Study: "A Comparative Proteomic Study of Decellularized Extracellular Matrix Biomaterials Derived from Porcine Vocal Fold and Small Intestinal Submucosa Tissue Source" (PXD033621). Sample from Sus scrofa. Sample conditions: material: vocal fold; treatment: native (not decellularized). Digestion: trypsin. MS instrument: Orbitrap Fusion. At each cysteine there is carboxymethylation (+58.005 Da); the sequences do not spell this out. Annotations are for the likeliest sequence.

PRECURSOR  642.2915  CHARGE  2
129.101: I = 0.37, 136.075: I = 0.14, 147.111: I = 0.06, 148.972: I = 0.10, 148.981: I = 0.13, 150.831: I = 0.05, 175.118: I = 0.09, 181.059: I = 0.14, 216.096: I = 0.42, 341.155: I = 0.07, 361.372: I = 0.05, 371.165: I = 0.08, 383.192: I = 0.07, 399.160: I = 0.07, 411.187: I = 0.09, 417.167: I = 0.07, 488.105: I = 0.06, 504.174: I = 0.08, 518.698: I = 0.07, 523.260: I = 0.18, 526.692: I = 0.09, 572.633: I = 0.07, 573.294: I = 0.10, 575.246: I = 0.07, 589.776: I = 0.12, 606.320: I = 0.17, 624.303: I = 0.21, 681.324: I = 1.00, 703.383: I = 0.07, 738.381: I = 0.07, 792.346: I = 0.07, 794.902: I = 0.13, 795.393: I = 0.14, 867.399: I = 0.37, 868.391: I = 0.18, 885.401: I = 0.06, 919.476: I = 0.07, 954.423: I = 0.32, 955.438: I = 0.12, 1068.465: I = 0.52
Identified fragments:
y1: 175.118
b2: 216.096
b4-H2O: 399.160
b4: 417.167
y5: 523.260
y11-H2O++: 589.776
y6: 624.303
y7: 681.324
y8: 867.399
y9: 954.423
y10: 1068.465
Assignment: SQNSWGTGGSFR - 99%
Calculated monoisotopic mass: 1282.5691 Da; Precursor error: -0.5 ppm; Bond coverage: 7 of 11; Residues whose order the peaks leave open: S1-Q2, G8-F11